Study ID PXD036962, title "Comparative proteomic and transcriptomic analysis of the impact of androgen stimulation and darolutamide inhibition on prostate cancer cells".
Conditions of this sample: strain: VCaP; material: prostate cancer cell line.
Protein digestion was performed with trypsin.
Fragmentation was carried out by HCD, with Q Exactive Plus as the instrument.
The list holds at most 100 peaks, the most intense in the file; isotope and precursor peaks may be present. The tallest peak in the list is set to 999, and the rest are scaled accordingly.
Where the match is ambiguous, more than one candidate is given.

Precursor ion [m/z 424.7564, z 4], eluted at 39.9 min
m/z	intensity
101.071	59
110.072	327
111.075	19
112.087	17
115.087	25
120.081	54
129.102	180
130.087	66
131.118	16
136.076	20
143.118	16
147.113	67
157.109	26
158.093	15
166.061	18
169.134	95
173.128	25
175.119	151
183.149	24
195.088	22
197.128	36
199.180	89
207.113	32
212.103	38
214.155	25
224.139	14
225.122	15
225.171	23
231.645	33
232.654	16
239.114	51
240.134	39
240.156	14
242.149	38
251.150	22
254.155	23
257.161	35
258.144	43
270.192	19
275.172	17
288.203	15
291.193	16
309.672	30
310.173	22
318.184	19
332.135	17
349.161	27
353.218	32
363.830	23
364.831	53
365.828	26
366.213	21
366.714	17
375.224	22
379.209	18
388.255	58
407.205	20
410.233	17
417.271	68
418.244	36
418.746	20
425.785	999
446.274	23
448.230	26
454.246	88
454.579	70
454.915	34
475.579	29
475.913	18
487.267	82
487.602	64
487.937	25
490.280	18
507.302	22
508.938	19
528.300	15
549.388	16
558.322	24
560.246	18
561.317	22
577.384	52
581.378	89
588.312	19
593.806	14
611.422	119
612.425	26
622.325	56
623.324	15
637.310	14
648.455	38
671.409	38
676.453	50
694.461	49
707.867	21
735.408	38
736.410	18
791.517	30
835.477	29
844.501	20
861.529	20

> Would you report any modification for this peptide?
No, none.

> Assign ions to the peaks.
y1 = 147.113; y2 = 275.172; y3 = 388.255; y7 = 835.477; y7 2+ = 418.244; b2 = 257.161; b4 = 507.302; b4 2+ = 254.155; b5 2+ = 318.184; b7 = 861.529; y1-H2O = 129.102; y1-NH3 = 130.087; y2-NH3 = 258.144; b2-NH3 = 240.134; b2-H2O 2+ = 120.081; b3-NH3 = 353.218; b4-NH3 = 490.280; b5-NH3 2+ = 309.672; b6-NH3 2+ = 366.213; b7-NH3 = 844.501; b9-NH3 2+ = 528.300; int(PNH) = 349.161; int(QLH) = 379.209; int(PNHV) = 448.230; int(PNHVL) = 561.317; Imm-Q = 101.071; Imm-H = 110.072; Imm-H isotope = 111.075; b5-NH3 2+ isotope = 310.173; b6-NH3 2+ isotope = 366.714; y7 2+ isotope = 418.746

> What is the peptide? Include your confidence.
KQLHQLLPNHVLQK, 0.99

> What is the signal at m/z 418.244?
Ion y7 2+ is the peak at m/z 418.244: the last 7 residues (PNHVLQK), charge 2+.

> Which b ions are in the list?
b2, b4, b5 and b7.

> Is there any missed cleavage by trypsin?
1 left uncut: after K1.

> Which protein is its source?
Poly(A) polymerase alpha (PAPOLA, P51003), residues 491 to 504.